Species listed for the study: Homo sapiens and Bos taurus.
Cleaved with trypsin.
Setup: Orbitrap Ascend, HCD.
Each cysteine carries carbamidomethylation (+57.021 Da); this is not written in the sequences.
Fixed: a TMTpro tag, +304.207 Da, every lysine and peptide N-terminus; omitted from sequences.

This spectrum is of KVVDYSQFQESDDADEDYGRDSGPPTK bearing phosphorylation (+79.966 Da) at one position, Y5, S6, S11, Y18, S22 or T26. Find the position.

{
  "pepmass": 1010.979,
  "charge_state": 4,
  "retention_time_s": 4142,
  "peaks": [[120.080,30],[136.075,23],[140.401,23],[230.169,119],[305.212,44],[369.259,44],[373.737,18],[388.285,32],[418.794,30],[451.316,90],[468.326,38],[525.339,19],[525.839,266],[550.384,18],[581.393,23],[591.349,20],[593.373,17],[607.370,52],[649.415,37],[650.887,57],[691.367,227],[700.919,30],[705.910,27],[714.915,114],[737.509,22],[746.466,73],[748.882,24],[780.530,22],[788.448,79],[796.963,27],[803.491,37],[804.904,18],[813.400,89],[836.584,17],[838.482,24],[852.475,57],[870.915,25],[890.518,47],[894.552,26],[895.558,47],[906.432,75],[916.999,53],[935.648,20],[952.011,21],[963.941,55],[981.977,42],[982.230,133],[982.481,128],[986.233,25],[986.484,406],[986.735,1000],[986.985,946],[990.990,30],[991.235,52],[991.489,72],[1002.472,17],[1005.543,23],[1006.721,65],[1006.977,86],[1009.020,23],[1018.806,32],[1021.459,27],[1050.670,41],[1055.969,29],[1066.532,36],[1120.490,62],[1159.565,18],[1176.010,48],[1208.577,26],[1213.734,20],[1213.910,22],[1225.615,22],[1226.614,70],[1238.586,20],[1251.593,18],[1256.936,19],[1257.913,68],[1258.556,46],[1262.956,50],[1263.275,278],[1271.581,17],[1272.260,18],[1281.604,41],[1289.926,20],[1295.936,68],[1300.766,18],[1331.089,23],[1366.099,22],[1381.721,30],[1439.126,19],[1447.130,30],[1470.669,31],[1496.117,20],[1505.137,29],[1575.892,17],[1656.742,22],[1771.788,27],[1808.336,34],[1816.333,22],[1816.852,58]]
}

S11 carries the modification: KVVDYSQFQES[Phospho]DDADEDYGRDSGPPTK. Ion evidence (b7(2+) at 714.915, b8(2+) at 788.448 and b9(2+) at 852.475) fits S11, not S6. b7(2+) at 714.915, b8(2+) at 788.448 and b9(2+) at 852.475 can be explained by S11 but not by Y5. The signal assigned to y10(2+) at 691.367, y12(2+) at 813.400 and y14(2+) at 906.432 is compatible with S11 and not with Y18.

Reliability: confident
What each peak is:
- p-H3PO4(4+) 13C, 986.74
- p-H3PO4(4+) 13C2, 986.99
- p-H3PO4(4+), 986.48
- b4(2+), 525.84
- y10(2+), 691.37
- b7(2+), 714.92
- y1, 451.32
- y12(2+), 813.40
- p-NH3(4+) 13C, 1006.98
- b8(2+), 788.45
- y14(2+), 906.43
- y4, 746.47
- b11-H2O(2+), 991.49
- p-NH3(4+), 1006.72
- y18-H3PO4(2+), 1120.49
- b9(2+), 852.48
- b6(2+), 650.89
- y15(2+), 963.94
- b10(2+), 917.00
- b5(2+), 607.37
- y6, 890.52
- cleaved tag, 305.21
- b1(2+), 369.26
- b4, 1050.67
- b17-H3PO4(2+), 1281.60
- b3(2+), 468.33
- y3, 649.42
- y5, 803.49
- b13-H3PO4(2+), 1066.53
- y23-H3PO4(2+), 1447.13
- b2(2+), 418.79
- y10, 1381.72
- imm. F, 120.08
- y17-H3PO4(2+), 1055.97
- y16(2+), 1021.46
- b7-H2O(2+), 705.91
- y13(2+), 870.92
- y11(2+), 748.88
- y7, 1005.54
- b12-H3PO4(2+), 1009.02
- imm. Y, 136.08
- b1, 737.51
- b5, 1213.73
- b3, 935.65
- y23(2+), 1496.12
- b6, 1300.77
- b15-H3PO4(2+), 1159.57
- y4(2+), 373.74
- b2, 836.58
- b8, 1575.89